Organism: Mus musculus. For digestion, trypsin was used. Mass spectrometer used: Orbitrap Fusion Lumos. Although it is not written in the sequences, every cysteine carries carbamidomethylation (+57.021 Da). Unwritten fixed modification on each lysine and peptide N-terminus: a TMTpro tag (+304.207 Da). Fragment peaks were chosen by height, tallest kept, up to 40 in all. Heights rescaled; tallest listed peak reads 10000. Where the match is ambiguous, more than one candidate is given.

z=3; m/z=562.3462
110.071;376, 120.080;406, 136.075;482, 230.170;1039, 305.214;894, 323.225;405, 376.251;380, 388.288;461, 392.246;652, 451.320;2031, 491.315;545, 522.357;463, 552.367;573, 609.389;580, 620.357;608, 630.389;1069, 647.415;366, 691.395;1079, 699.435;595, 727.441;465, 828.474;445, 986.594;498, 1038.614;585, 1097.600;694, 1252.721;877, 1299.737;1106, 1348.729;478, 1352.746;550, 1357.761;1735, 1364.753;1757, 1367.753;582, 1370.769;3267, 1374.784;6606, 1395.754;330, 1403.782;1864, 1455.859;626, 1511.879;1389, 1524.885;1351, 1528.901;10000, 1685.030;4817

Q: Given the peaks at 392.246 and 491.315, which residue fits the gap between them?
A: The spacing of 99.069 matches valine (V), whose residue mass is 99.068.

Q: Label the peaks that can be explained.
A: 451.32 -> y(1) +K, 552.37 -> y(2) +T, 699.44 -> y(3) +F, 828.47 -> y(4) +E, 1038.61 -> y(6) +PL, 392.25 -> b(1) +S, 491.32 -> b(2) +V, 647.42 -> b(3) +R, 986.59 -> b(6) +PLE, 630.39 -> b(3)-NH3, 727.44 -> b(4)-NH3, 1685.03 -> p, 120.08 -> imm(F), 305.21 -> whole tag

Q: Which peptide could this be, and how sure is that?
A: SVRPLEFTK, probability 99%

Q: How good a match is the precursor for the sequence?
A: m/z (calc) = 562.3462; error = -0.1 ppm.